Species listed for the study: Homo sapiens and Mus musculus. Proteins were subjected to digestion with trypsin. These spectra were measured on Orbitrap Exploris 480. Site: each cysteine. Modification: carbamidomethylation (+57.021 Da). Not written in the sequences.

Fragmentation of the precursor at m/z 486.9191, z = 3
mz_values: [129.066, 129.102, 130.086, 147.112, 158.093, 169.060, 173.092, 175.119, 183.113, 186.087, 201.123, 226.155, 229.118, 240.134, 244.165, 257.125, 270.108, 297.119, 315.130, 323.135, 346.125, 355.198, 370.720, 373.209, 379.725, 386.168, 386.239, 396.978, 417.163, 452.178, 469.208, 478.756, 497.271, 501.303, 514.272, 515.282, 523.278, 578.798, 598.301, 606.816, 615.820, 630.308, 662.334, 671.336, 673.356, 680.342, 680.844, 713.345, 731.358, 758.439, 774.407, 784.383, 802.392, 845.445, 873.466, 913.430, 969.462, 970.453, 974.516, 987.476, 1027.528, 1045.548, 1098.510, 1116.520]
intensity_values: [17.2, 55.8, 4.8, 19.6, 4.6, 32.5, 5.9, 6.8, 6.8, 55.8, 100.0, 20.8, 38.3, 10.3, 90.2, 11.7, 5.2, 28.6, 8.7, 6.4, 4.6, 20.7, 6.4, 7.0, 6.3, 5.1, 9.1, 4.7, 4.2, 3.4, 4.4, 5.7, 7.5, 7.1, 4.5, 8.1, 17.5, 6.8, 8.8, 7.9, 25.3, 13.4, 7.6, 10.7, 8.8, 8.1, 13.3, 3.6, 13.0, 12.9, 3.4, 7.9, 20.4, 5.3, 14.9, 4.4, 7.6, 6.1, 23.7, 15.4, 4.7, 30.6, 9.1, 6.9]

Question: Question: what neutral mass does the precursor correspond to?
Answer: Neutral mass: 1457.735 Da; formula: (m/z − 1.00728) × 3.

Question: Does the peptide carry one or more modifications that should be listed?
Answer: None to report.

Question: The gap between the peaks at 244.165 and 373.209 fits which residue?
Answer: The residue matching the gap of 129.044 is glutamate (E), residue mass 129.043.

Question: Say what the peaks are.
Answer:
- 147.112: y1 +K
- 244.165: y2 +P
- 373.209: y3 +E
- 501.303: y4 +K
- 758.439: y6 +EK
- 379.725: y6²⁺
- 873.466: y7 +D
- 974.516: y8 +T
- 1045.548: y9 +A
- 523.278: y9²⁺
- 615.820: y11²⁺ +GQ
- 680.342: y12²⁺ +E
- 229.118: b2 +VE
- 129.102: y1-H2O
- 130.086: y1-NH3
- 226.155: y2-H2O
- 355.198: y3-H2O
- 370.720: y6-H2O²⁺
- 478.756: y8-H2O²⁺
- 514.272: y9-H2O²⁺
- 578.798: y10-NH3²⁺
- 606.816: y11-H2O²⁺
- 671.336: y12-H2O²⁺
- 201.123: a2
- 158.093: GQ-CO internal
- 173.092: AT internal
- 186.087: GQ internal
- 257.125: GQA internal
- 297.119: EGQ-H2O internal
- 315.130: EGQ internal
- 346.125: TDE internal
- 386.168: EGQA internal
- 386.239: EKK internal
- 417.163: ATDE internal
- 515.282: EKKE internal
- 680.844: y12²⁺ 13C

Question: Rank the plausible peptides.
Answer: VEGQATDEKKEPK - 0.99

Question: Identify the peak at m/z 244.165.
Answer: m/z 244.165 is assigned as y2, that is, the last 2 residues (PK), charge 1+.

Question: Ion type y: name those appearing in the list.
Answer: y1, y2, y3, y4, y6, y7, y8, y9, y11 and y12.

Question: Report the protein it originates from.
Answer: SWI/SNF complex subunit SMARCC2 (SMARCC2, Q8TAQ2, Homo sapiens), residues 761 to 773.